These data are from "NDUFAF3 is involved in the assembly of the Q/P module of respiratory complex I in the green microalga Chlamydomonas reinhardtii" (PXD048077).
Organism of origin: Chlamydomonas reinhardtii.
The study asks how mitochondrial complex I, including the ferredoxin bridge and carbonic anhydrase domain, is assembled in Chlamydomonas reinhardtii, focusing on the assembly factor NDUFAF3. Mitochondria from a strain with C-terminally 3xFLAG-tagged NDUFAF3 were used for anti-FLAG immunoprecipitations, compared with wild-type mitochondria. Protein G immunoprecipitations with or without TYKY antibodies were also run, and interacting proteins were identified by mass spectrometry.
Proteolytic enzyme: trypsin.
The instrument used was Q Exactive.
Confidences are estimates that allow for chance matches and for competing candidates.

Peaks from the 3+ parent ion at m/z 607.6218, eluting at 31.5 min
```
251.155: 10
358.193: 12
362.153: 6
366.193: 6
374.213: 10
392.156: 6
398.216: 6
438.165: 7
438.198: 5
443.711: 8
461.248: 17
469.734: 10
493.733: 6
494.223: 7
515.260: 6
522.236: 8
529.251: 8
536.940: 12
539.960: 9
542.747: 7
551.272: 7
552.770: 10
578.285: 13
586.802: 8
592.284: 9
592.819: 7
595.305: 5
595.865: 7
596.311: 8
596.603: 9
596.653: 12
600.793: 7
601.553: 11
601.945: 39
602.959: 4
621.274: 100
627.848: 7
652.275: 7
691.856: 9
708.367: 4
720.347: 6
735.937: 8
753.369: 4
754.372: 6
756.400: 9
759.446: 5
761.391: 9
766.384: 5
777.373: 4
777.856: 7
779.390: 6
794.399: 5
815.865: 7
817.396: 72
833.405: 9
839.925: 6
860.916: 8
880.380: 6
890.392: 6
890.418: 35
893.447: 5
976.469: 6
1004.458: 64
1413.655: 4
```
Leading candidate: LHFNTYGGNPVC(+57.02)SAAGR
Conf.: secure, 99%
Calculated monoisotopic mass: 1819.8424 Da
Mass error: +0.6 ppm
Share of listed intensity explained: 56%
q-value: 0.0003
Observed mass: 1819.844 Da
Residues whose order the peaks leave open: L1-H2, N4-G7, A14-R17
Fragment matches: 621.27 = y6, 817.40 = y8, 1004.46 = b9, 601.95 = precursor-NH3+++, 890.42 = b8, 461.25 = y5, 374.21 = y4, 251.16 = b2, 592.28 = b11-NH3++, 833.41 = b7, 542.75 = b10-NH3++, 494.22 = b9-NH3++, 600.79 = b11++, 398.22 = b3, 392.16 = int. YGGN, 493.73 = b9-H2O++, 720.35 = y7, 976.47 = a9, 595.31 = b5-H2O